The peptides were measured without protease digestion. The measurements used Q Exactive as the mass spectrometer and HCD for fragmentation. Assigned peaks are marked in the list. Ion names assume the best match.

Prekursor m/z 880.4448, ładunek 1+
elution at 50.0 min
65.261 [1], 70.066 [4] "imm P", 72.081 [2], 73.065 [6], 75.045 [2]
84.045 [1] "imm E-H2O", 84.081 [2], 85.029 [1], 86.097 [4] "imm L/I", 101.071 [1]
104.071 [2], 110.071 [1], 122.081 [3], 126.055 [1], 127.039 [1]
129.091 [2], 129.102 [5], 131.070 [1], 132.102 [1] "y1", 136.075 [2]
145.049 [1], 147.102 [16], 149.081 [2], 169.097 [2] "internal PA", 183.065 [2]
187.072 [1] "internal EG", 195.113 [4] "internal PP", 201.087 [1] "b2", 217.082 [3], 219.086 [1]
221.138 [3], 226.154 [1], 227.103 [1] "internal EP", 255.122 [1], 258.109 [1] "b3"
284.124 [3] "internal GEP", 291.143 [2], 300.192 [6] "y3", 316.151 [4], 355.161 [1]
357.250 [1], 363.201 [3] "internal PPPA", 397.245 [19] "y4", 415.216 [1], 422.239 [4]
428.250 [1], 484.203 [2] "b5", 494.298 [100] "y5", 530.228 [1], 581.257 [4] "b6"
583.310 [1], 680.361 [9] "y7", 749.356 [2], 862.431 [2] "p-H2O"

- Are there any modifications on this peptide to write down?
  No reportable modification.

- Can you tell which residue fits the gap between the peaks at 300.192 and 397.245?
  The residue matching the gap of 97.053 is proline (P), residue mass 97.053.

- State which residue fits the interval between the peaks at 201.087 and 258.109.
  With a residue mass of 57.021, glycine (G) matches the gap of 57.022.

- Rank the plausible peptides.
  AEGEPPPAL (near certain)

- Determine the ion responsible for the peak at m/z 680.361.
  You are looking at y7 at m/z 680.361, which corresponds to the last 7 residues (GEPPPAL), charge 1+.

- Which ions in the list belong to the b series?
  b2, b3, b5 and b6.

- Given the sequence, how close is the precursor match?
  Against the calculated m/z of 880.4411, the error is +4.2 ppm.